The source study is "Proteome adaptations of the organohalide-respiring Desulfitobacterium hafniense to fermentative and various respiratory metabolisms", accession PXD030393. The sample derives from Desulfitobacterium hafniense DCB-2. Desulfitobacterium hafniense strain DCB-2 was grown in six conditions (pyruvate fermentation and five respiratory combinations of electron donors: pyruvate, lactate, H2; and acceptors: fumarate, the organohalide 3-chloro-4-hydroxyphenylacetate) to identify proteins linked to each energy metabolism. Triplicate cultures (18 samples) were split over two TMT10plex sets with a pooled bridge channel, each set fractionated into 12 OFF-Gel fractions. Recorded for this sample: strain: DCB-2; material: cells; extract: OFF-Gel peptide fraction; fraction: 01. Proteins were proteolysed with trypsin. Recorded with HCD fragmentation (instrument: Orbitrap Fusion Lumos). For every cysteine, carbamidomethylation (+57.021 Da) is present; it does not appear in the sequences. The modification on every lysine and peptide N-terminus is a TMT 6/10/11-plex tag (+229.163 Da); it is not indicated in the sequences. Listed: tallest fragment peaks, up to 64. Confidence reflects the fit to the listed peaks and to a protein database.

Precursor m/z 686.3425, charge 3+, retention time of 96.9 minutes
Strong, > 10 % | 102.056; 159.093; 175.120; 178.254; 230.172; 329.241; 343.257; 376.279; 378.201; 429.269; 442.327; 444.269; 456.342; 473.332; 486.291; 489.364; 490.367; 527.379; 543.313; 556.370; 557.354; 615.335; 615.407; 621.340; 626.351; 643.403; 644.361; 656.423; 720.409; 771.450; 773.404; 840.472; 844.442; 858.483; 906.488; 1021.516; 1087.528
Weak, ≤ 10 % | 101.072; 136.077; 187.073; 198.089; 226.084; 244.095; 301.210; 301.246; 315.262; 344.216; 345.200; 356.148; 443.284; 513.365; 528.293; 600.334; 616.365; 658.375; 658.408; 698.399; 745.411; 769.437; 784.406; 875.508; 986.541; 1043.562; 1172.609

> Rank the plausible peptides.
AGAGGTEAQDWVSM[Oxidation]LYR (near certain)

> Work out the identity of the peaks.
{"imm. Q": 101.072, "imm. E": 102.056, "imm. Y": 136.077, "imm. W": 159.093, "y1": 175.120, "whole tag": 230.172, "b1": 301.210, "b3": 429.269, "b4": 486.291, "b5": 543.313, "a6": 616.365, "y5-CH4SO": 621.340, "b6-H2O": 626.351, "b6": 644.361, "y6-CH4SO": 720.409, "a7": 745.411, "b7": 773.404, "y6": 784.406, "b8": 844.442, "y7-CH4SO": 906.488, "y8-CH4SO": 1021.516, "b10": 1087.528}

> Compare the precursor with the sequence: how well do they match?
Using the theoretical m/z of 686.3368, one obtains an error of +8.3 ppm.

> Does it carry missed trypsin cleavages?
No, none.

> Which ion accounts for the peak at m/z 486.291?
At m/z 486.291: b4, corresponding to the first 4 residues (AGAG), charge 1+.

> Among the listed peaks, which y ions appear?
y1 and y6.